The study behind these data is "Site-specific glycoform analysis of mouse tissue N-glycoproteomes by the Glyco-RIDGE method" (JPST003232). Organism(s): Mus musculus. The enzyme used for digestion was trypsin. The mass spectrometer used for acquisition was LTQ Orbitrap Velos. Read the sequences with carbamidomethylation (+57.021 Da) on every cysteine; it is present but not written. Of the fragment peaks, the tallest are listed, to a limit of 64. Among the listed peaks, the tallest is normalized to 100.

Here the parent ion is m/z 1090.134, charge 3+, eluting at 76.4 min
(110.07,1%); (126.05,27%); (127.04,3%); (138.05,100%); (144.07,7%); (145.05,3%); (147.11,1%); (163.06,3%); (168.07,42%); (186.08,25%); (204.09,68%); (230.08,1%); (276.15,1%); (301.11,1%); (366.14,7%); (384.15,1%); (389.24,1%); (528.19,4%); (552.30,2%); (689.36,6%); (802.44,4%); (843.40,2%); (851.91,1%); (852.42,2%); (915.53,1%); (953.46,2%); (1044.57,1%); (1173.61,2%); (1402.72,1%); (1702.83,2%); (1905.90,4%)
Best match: DNATQEEILHYLEK carrying about 1566 Da of N-glycan of unsettled composition
Reliability: 0.90
Not ruled out: none close
Identified fragments: 110.07: immonium H; 138.05: HexNAc fragment; 144.07: HexNAc fragment; 147.11: y1; 168.07: HexNAc-2H2O; 186.08: HexNAc-H2O; 204.09: HexNAc; 230.08: b2; 276.15: y2; 301.11: b3; 366.14: HexHexNAc; 384.15: b4-H2O; 389.24: y3; 528.19: Hex2HexNAc; 552.30: y4; 689.36: y5; 802.44: y6; 851.91: Y0 2+; 852.42: Y0 2+ 13C; 915.53: y7; 953.46: Y1 2+; 1044.57: y8; 1173.61: y9; 1402.72: y11; 1702.83: Y0; 1905.90: Y1